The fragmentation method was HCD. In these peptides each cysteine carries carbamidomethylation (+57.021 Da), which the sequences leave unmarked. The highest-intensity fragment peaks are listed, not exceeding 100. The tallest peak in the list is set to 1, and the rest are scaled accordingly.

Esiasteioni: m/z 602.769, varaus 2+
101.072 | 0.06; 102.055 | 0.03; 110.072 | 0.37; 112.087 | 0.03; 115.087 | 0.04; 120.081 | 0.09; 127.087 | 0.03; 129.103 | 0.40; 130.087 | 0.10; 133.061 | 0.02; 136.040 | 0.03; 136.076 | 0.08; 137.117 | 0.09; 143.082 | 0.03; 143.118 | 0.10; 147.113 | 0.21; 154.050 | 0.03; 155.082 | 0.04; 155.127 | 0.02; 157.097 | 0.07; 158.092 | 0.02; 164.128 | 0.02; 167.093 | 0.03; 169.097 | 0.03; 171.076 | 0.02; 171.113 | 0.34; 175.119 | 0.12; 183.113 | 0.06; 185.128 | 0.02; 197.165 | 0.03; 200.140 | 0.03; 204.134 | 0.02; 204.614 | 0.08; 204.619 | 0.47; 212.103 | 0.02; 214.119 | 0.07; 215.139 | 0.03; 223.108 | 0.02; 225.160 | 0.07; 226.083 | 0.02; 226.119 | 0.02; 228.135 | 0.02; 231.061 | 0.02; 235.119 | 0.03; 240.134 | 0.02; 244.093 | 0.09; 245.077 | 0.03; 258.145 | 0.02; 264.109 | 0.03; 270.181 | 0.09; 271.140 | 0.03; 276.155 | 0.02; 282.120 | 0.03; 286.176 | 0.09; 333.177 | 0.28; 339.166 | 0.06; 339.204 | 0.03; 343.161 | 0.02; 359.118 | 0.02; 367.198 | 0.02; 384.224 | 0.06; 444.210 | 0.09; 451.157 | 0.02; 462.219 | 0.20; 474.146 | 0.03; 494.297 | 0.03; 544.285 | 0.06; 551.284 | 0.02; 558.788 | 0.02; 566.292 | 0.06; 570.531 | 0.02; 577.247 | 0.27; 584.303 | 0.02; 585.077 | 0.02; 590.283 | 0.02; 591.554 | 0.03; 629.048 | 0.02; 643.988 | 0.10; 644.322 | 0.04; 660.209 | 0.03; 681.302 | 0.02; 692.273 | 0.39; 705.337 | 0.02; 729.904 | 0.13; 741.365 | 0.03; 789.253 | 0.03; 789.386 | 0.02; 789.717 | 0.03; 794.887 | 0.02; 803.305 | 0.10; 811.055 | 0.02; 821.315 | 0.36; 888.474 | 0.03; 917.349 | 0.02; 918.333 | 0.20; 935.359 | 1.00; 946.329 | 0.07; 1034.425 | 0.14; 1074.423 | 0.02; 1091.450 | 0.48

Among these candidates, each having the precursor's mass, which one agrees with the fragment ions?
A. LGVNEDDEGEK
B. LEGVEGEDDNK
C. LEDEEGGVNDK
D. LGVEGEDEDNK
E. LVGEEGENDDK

Best fit: A

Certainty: confident, 99%
Interpreted peaks: 102.055 [imm E], 129.103 [y1-H2O], 130.087 [y1-NH3], 143.118 [a2], 147.113 [y1], 157.097 [internal GV], 171.113 [b2], 214.119 [internal VN], 226.083 [internal NE-H2O], 231.061 [internal DD], 244.093 [internal NE], 245.077 [internal ED], 258.145 [y2-H2O], 270.181 [b3], 271.140 [internal GVN], 276.155 [y2], 333.177 [y3], 343.161 [internal VNE], 359.118 [internal NED], 367.198 [b4-NH3], 384.224 [b4], 444.210 [y4-H2O], 462.219 [y4], 474.146 [internal NEDD], 577.247 [y5], 692.273 [y6], 803.305 [y7-H2O], 821.315 [y7], 917.349 [y8-H2O], 918.333 [y8-NH3], 935.359 [y8], 1034.425 [y9], 1074.423 [y10-NH3], 1091.450 [y10]